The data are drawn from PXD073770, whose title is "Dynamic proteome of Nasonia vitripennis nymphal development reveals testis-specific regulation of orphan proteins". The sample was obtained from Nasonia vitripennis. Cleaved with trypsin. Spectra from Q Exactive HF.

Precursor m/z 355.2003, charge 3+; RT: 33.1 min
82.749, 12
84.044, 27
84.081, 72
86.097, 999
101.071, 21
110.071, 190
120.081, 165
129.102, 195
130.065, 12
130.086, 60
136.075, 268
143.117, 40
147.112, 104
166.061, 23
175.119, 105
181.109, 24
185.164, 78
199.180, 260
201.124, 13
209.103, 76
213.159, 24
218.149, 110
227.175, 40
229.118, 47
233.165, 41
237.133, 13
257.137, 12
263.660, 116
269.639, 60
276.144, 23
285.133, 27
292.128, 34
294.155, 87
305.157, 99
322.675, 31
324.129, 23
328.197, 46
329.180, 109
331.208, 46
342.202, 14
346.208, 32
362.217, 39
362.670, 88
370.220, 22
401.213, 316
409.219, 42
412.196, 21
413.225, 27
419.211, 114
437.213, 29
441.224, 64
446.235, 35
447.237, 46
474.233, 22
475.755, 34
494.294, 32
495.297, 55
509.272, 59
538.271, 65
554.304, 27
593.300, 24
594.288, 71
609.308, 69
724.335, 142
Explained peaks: y1 175.119, y3 401.213, y4 538.271, y4^2 269.639, y5 609.308, y5^2 305.157, y6 724.335, y6^2 362.670, y7^2 419.211, y8^2 475.755, b2 227.175, a2 199.180, internal AH-CO 181.109, internal LD-CO 201.124, internal AH 209.103, internal LD 229.118, internal DAH 324.129, internal LLD 342.202, internal LDAH 437.213, immonium E-H2O 84.044, immonium L/I 86.097, immonium H 110.071
Sequence: LLLDAHPER
Estimated probability: 99%
Mods: none
Molecular formula: C47H78N14O14
Calculated monoisotopic mass: 1062.5822 Da
Error: -2.9 ppm
Matched intensity: 54%
Bonds covered: 7 of 8
Precursor neutral mass: 1062.579 Da